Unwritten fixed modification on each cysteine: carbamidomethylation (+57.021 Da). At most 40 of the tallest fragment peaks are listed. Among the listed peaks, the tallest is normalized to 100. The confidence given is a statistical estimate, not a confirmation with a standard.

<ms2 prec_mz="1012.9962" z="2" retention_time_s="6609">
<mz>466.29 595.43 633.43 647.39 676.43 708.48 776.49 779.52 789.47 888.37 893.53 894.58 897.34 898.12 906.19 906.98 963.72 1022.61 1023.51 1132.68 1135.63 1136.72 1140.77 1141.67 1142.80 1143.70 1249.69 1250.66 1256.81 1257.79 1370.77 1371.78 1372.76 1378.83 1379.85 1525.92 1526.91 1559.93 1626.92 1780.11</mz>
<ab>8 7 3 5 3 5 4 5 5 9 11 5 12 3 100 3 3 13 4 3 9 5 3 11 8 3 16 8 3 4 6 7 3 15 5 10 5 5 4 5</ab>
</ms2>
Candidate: VDPSTFENIENALEFATK
Est. probability: 0.99
PTMs: none
Theoretical neutral mass: 2023.9739 Da
Mass error: +2.0 ppm
Order not shown by the fragments: P3-S4, F15-K18
Interpreted peaks: y16++ at 906.19, y11 at 1249.69, y12 at 1378.83, y9 at 1022.61, y8 at 893.53, y13 at 1525.92, y10 at 1135.63, y4 at 466.29, y11 M+1 at 1250.66, y5 at 595.43, y8 M+1 at 894.58, y13 M+1 at 1526.91, y10 M+1 at 1136.72, y12 M+1 at 1379.85, y6 at 708.48, b6 at 647.39, y7 at 779.52, b14 at 1559.93, y9 M+1 at 1023.51, y14 at 1626.92, b7 at 776.49, y17++ at 963.72, b10 at 1132.68

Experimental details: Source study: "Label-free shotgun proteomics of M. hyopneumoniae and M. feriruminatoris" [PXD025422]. Organisms in this study: Mesomycoplasma hyopneumoniae 232 and Mycoplasma feriruminatoris. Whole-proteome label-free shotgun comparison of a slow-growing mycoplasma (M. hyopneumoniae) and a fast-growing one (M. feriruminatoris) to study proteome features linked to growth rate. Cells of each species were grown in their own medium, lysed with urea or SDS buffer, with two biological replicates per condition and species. The protease used was trypsin. Instrument: LTQ Orbitrap Velos; fragmentation: CID. Fragment tolerance: 0.5 m/z.